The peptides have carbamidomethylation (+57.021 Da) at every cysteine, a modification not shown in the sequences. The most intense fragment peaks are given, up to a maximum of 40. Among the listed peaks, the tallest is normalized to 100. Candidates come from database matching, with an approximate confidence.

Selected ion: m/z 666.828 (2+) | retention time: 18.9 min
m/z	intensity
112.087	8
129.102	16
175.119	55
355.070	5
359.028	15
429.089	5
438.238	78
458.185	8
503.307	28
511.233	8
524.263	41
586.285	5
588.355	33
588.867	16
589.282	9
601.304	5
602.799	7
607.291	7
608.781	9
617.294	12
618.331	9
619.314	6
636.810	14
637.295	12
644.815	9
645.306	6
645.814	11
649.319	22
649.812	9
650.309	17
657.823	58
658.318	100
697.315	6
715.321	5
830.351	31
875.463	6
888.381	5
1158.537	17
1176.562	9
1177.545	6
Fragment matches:
y1: 175.119
y4: 503.307
y5: 618.331
y7: 875.463
y7++: 438.238
y9++: 524.263
y10: 1176.562
y11++: 617.294
b5: 458.185
b6: 586.285
b7: 715.321
b8: 830.351
b11: 1158.537
y5-NH3: 601.304
y11-NH3++: 608.781
b7-H2O: 697.315
a2: 129.102
precursor-H2O++: 657.823
precursor-NH3++: 658.318
immonium R-NH3: 112.087
ID: VGEGDKEDATRR (99%)
Mods: none
Molecular formula: C52H89N19O22
Calculated monoisotopic mass: 1331.6430 Da
Bonds covered: 8 of 11
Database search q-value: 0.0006
Residues the ladder does not order: G4-D5, A9-R11

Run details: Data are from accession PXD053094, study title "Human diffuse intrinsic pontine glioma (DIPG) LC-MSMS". The origin of the sample is Homo sapiens. Sample conditions: material: anti-Flag immunoprecipitate from whole-cell lysate; extract: Flag affinity pull-down, SDS-PAGE gel bands. Digestion of the proteins employed trypsin. The peptide ions were fragmented by HCD; the mass spectrometer was Q Exactive HF.